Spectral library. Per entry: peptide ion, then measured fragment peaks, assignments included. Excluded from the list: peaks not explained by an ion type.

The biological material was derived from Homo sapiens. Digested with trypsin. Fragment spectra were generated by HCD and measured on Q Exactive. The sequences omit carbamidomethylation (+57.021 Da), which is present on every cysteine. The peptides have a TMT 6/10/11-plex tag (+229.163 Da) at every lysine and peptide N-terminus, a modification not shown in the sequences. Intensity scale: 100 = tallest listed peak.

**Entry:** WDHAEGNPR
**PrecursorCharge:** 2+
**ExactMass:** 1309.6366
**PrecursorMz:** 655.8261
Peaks
m_z = 158.092 | h = 17 | ann = y1-17
m_z = 175.119 | h = 30 | ann = y1
m_z = 230.170 | h = 100 | ann = cleaved tag
m_z = 255.145 | h = 44 | ann = y2-17
m_z = 272.172 | h = 31 | ann = y2
m_z = 370.190 | h = 14 | ann = b4^2+
m_z = 388.254 | h = 7 | ann = a1
m_z = 416.249 | h = 20 | ann = b1
m_z = 434.712 | h = 7 | ann = b5^2+
m_z = 443.236 | h = 42 | ann = y4
m_z = 463.222 | h = 8 | ann = b6^2+
m_z = 531.276 | h = 75 | ann = b2
m_z = 643.316 | h = 17 | ann = y6
m_z = 668.334 | h = 25 | ann = b3
m_z = 739.369 | h = 8 | ann = b4
m_z = 780.375 | h = 92 | ann = y7
m_z = 868.413 | h = 8 | ann = b5
m_z = 895.404 | h = 27 | ann = y8
m_z = 1039.480 | h = 14 | ann = b7
END
Certainty: secure, 99%